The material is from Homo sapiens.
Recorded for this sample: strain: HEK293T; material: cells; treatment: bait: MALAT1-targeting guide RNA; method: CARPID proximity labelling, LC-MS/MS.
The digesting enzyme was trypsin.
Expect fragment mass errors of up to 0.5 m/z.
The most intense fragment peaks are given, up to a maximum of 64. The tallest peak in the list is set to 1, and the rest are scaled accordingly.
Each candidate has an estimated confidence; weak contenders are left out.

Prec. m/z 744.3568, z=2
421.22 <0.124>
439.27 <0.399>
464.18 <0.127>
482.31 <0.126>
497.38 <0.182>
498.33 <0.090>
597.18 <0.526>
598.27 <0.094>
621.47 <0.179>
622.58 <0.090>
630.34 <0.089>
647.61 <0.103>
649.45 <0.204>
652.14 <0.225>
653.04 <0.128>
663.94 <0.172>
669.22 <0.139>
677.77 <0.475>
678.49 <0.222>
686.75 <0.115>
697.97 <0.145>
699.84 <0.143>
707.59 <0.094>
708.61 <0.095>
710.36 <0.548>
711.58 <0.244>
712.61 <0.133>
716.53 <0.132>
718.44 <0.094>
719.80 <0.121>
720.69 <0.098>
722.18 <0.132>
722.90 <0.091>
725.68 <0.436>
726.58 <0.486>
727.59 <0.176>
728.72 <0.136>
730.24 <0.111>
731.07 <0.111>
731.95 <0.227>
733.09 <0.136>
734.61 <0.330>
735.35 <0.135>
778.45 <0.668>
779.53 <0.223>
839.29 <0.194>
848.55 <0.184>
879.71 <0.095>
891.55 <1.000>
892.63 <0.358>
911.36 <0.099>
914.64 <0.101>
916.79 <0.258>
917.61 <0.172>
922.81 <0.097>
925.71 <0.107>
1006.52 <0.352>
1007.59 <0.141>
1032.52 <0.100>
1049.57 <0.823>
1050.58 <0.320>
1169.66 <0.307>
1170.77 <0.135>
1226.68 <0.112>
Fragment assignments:
| m/z | ion |
|---|---|
| 482.31 | y(4) |
| 597.18 | y(5) +D |
| 710.36 | y(6) +I |
| 839.29 | y(7) +E |
| 1049.57 | y(9) +PL |
| 439.27 | b(3) +KFY |
| 649.45 | b(5) +PL |
| 778.45 | b(6) +E |
| 891.55 | b(7) +I |
| 1006.52 | b(8) +D |
| 1169.66 | b(9) +Y |
| 1226.68 | b(10) +G |
| 464.18 | y(4)-H2O |
| 1032.52 | y(9)-NH3 |
| 421.22 | b(3)-H2O |
| 621.47 | a(5) |
| 735.35 | prec-H2O^2 |
| 598.27 | y(5) isotope |
| 779.53 | b(6) isotope |
| 892.63 | b(7) isotope |
| 1007.59 | b(8) isotope |
| 1050.58 | y(9) isotope |
| 1170.77 | b(9) isotope |
Proposed peptide: KFYPLEIDYGQD, near certain, 99%
Chemical formula: C70H98N14O22
Calculated mass: 1486.6980 Da
Intensity explained: 51%
Bond coverage: 7 of 11
Cleavage: one end was not made by the enzyme
Residues whose order the peaks leave open: K1-Y3, P4-L5, Q11-D12